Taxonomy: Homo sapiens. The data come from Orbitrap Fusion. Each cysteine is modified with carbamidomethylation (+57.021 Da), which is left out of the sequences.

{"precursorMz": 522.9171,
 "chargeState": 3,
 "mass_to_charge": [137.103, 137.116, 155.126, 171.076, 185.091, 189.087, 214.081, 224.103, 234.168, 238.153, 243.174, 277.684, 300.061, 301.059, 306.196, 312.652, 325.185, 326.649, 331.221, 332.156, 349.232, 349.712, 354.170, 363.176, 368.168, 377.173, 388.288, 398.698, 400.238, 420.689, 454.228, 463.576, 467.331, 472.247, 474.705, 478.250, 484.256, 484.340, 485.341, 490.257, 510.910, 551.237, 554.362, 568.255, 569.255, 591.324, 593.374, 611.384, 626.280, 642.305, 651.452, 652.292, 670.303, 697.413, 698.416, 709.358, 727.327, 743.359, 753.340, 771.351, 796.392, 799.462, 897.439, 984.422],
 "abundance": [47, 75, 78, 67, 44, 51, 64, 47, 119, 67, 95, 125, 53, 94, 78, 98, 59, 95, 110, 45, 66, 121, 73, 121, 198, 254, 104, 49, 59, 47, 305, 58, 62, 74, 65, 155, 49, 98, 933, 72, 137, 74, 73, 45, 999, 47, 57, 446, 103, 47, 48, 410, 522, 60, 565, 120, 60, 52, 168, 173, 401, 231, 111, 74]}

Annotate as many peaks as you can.
- y1 +K(+8.01), 155.126
- y3 +PK(+8.01), 388.288
- y4 +P, 485.341
- y4++, 243.174
- y6 +GS(+79.97), 709.358
- y7 +S, 796.392
- y7++, 398.698
- y8 +T, 897.439
- b2 +R(+10.01)A, 238.153
- b3 +S, 325.185
- b4 +E, 454.228
- b5 +D, 569.255
- b6 +T, 670.303
- b7 +T, 771.351
- y1-H2O, 137.116
- y4-H2O, 467.331
- y5-H3PO4, 554.362
- y5-H3PO4++, 277.684
- y6-H3PO4, 611.384
- y6-H3PO4++, 306.196
- y7-H3PO4, 698.416
- y7-H3PO4++, 349.712
- y8-H3PO4, 799.462
- y8-H3PO4++, 400.238
- b6-H2O, 652.292
- b6-H2O++, 326.649
- b7-H2O, 753.340
- b7-H2O++, 377.173
- b8-H2O++, 420.689
- b10-H3PO4, 984.422
- a6, 642.305
- a7, 743.359
- precursor-H3PO4+++, 490.257
- internal-TS-H2O, 171.076
- internal-TS, 189.087
- internal-PK(+8.01), 234.168
- internal-PPK(+8.01), 331.221

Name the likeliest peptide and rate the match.
R(+10.01)ASEDTTSGS(+79.97)PPK(+8.01)K(+8.01), 0.99

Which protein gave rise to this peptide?
Apoptosis inhibitor 5 (API5, Q9BZZ5), residues 455 to 468.